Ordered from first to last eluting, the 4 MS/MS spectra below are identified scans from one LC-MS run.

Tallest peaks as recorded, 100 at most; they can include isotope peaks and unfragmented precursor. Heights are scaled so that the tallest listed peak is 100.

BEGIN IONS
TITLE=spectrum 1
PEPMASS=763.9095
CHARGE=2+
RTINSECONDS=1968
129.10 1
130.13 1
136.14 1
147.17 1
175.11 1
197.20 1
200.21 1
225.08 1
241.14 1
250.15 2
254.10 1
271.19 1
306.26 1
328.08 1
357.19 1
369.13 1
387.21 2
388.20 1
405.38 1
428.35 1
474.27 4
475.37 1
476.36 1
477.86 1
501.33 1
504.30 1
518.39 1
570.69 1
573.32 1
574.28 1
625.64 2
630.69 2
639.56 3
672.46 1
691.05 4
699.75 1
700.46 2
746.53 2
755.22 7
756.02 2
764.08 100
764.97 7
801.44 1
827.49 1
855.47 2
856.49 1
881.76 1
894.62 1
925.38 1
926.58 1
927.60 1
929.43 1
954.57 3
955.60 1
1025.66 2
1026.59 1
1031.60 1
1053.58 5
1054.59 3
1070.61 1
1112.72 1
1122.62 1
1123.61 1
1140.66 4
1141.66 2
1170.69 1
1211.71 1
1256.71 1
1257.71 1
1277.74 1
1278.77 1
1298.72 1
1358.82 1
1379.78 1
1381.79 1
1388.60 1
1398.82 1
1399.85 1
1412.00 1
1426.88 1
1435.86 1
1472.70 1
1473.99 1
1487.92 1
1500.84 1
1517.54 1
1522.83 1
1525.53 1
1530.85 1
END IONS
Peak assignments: 129.10: y1-H2O+, 147.17: y1+, 250.15: y2+, 254.10: b2-NH3+, 271.19: b2+, 369.13: y3-H2O+, 387.21: y3+, 428.35: b7++, 474.27: y4+, 475.37: y4+ 13C, 477.86: b8++, 573.32: y5+, 574.28: y5+ 13C, 639.56: b11++, 672.46: y6+, 691.05: b12++, 755.22: prec-H2O++, 801.44: y7+, 827.49: a7+, 855.47: b7+, 856.49: b7+ 13C, 926.58: a8+, 929.43: y8+, 954.57: b8+, 955.60: b8+ 13C, 1053.58: b9+, 1054.59: b9+ 13C, 1122.62: b10-H2O+, 1140.66: b10+, 1141.66: b10+ 13C, 1256.71: y11+, 1257.71: y11+ 13C, 1277.74: b11+, 1278.77: b11+ 13C
Candidates:
  NRITLQEVVSHCK, probability 90%

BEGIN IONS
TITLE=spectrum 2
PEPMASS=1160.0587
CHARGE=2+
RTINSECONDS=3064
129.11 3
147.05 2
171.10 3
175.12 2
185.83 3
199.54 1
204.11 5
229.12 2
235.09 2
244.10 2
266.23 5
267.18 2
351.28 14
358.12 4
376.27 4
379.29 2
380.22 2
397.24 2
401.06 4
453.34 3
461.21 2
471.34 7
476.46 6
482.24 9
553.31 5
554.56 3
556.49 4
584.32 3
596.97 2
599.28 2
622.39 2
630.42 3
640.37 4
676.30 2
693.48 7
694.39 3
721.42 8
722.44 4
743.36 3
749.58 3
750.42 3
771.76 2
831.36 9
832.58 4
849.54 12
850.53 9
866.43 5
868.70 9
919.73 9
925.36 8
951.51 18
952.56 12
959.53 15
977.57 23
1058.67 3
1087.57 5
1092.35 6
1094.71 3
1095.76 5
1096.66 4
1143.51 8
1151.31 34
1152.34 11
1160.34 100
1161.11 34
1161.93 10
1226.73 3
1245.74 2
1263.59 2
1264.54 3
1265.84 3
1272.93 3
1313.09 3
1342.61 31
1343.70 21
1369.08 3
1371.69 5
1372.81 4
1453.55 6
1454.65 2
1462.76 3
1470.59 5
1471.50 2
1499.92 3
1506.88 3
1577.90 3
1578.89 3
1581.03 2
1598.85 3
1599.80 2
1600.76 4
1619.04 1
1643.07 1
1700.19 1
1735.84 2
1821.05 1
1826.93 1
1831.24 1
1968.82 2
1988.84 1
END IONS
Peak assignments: 129.11: y1-H2O+, 147.05: y1+, 204.11: y2+, 351.28: y3+, 453.34: b4-H2O+, 471.34: b4+, 482.24: y4+, 553.31: y5+, 584.32: b5+, 622.39: y6-H2O+, 640.37: y6+, 693.48: a6+, 721.42: b6+, 722.44: b6+ 13C, 743.36: y7+, 831.36: b7-H2O+ or b15-H2O++, 849.54: b7+, 868.70: y16++, 919.73: b17++, 959.53: b8-H2O+, 977.57: b8+, 1058.67: b19++, 1095.76: y20++, 1151.31: prec-H2O++, 1245.74: b11-NH3+, 1342.61: y13+, 1343.70: y13+ 13C, 1453.55: y14-NH3+, 1454.65: y14-NH3+ 13C, 1462.76: b13+, 1470.59: y14+, 1471.50: y14+ 13C, 1598.85: y15+, 1599.80: y15+ 13C, 1735.84: y16+, 1968.82: b18+
Candidates:
  ELLDLHKQPTSEANCSAMFGK, probability 90%

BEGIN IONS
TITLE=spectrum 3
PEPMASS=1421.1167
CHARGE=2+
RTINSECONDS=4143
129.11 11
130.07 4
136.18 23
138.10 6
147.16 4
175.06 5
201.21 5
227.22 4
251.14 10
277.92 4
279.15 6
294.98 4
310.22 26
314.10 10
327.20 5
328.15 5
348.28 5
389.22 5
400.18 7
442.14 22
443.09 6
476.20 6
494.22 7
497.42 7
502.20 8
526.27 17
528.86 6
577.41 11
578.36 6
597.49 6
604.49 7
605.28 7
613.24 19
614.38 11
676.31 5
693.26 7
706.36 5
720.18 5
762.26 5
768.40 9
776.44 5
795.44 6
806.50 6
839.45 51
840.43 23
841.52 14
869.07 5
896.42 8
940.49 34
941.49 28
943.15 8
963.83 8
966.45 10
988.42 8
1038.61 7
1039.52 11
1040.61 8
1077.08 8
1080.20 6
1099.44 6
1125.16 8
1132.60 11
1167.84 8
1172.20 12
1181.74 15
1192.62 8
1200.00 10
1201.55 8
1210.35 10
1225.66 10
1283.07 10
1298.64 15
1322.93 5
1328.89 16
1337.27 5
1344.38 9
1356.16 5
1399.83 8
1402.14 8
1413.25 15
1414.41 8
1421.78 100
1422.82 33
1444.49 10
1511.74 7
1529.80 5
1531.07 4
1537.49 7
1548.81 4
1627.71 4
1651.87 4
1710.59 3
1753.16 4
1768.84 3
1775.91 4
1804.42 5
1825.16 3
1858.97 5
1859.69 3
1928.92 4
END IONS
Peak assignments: 129.11: y1-H2O+, 147.16: y1+, 251.14: a2+, 279.15: b2+, 310.22: y2+, 442.14: b3+, 443.09: b3+ 13C, 526.27: y4+, 613.24: y5+, 768.40: b5+, 839.45: y7+, 840.43: y7+ 13C, 940.49: y8+, 966.45: b7-NH3+, 1039.52: y9+, 1040.61: y9+ 13C, 1225.66: y10+, 1858.97: y16+
Candidates:
  YDYYYNTDSKESSWVTPESCLYK, probability 90%

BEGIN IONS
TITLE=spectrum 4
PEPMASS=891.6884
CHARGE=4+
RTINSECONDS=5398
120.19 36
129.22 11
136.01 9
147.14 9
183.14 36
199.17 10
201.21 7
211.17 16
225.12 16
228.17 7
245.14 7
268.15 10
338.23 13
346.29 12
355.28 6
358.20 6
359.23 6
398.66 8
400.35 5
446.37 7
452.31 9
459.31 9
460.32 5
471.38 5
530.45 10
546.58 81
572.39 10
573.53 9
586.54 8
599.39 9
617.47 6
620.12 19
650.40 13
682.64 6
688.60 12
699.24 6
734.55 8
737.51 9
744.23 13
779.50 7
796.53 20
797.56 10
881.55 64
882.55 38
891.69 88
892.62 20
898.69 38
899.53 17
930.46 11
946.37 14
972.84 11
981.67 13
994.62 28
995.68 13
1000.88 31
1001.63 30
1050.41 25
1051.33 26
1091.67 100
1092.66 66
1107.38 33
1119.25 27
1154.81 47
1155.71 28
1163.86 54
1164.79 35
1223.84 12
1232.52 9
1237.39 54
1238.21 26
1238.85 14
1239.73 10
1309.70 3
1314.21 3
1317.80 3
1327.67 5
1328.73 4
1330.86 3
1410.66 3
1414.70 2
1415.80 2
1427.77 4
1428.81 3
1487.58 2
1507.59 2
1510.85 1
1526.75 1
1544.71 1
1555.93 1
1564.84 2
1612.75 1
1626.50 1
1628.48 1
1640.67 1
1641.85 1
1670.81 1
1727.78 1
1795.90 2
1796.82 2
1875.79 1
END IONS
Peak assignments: 120.19: imm. F, 129.22: y1-H2O+, 147.14: y1+, 225.12: b2+, 228.17: y2-H2O+, 338.23: b3+, 359.23: y3+, 446.37: y4+, 452.31: b4+, 530.45: b9++, 546.58: y11++, 599.39: b5+, 620.12: y12++, 650.40: y6+, 699.24: y14++, 737.51: y7+, 881.55: y9+, 882.55: y9+ 13C, 898.69: b16++, 930.46: b8+, 981.67: b18-H2O++, 994.62: y10+, 995.68: y10+ 13C, 1000.88: y20++, 1091.67: y11+, 1092.66: y11+ 13C, 1119.25: b21-H2O++, 1154.81: b22-H2O++, 1163.86: b22++, 1237.39: b23++, 1238.85: y12+, 1239.73: y12+ 13C, 1309.70: y13+, 1317.80: y26++, 1410.66: b13-NH3+, 1427.77: b13+, 1428.81: b13+ 13C, 1564.84: b14+, 1795.90: b16+, 1796.82: b16+ 13C
Candidates:
  SHLNFSMLESPALHCQPSTSSAFPIGSSGFSLVK, probability 90%

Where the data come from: The biological source of the sample is Homo sapiens. Experimental condition: strain: HEK; material: cell lysate; extract: GFP-Trap immunoprecipitation, on-bead trypsin/LysC digest; time: 2 days after transfection. Digest: trypsin. Acquisition: HCD on Orbitrap Fusion. Fragment m/z values are accurate only to about 0.5.